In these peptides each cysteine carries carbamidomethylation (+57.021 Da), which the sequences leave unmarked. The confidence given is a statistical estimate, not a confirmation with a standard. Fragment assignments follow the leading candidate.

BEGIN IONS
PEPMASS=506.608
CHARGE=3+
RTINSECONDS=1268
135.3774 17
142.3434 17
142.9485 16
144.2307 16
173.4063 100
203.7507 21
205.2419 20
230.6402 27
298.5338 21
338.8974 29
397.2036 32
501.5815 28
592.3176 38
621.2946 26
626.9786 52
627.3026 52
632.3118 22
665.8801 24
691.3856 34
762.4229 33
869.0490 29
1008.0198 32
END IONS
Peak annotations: 592.32 y(5)+, 691.39 y(6)+ +V, 762.42 y(7)+ +A, 621.29 b(11)-NH3++
Peptide call: KRDDLQAVM[Oxidation]GQLK
ID confidence: 90%
Other possibilities: nothing close
PTMs: oxidation on M9
Bond coverage: 3 of 12
Protein match: Nucleotide-binding protein FEAC_04310 (FEAC_04310, A0A0D8FYQ6)
Protein positions: 137-149
Observed mass: 1516.802 Da
Order not shown by the fragments: K1-Q6, M9-K13

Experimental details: Sample: Ferrimicrobium acidiphilum DSM 19497. Recorded for this sample: strain: DSM 19497; material: cells. Digestion of the proteins employed trypsin. Instrument and fragmentation method: Orbitrap Fusion, HCD.